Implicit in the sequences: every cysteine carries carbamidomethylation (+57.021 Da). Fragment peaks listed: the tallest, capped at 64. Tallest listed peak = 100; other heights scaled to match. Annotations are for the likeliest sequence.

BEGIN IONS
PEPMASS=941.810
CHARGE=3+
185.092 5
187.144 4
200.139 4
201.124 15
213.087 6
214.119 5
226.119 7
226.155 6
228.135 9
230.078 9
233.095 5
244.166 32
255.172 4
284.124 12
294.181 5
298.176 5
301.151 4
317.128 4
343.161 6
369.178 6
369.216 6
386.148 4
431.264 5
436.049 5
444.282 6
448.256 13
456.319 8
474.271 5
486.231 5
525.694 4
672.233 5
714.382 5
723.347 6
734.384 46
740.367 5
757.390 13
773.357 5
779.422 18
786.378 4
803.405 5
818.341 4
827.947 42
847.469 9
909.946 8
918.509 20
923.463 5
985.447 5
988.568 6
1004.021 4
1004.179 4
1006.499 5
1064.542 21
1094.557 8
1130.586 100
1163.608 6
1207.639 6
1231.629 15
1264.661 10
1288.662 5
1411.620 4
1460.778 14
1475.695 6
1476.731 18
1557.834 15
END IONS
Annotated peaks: 474.271 [y4], 734.384 [y6 +PY], 847.469 [y7 +L], 918.509 [y8 +A], 1130.586 [y10 +PD], 1231.629 [y11 +T], 1476.731 [y14 +GST], 803.405 [b8], 786.378 [b8-NH3], 284.124 [PDA internal], 301.151 [NVS internal]
Candidates:
  AVFNTGNVSGTSIVGSTTPDALPYGIER | fairly confident
Mods: none
Chemical formula: C123H195N33O43
Intensity explained: 36%
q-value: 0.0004
Neutral mass: 2822.408 Da

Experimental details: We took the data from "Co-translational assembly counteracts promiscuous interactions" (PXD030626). Species sampled: Saccharomyces cerevisiae. The study asks whether structural motifs in yeast nucleoporins drive co-translational assembly of nuclear pore subcomplexes. Quantitative mass spectrometry of StrepII-tagged Nsp1 pull-downs compared complex composition between Nup57 wild-type and Nup57 mutant strains (alpha-beta domain deletion and CCS1 chimeras with Nup82). Recorded for this sample: material: affinity pull-down eluate. For digestion, trypsin was used. Data acquired on Orbitrap Fusion Lumos. The peak lists were processed by MaxQuant, which moves fragments of known charge to their 1+ m/z.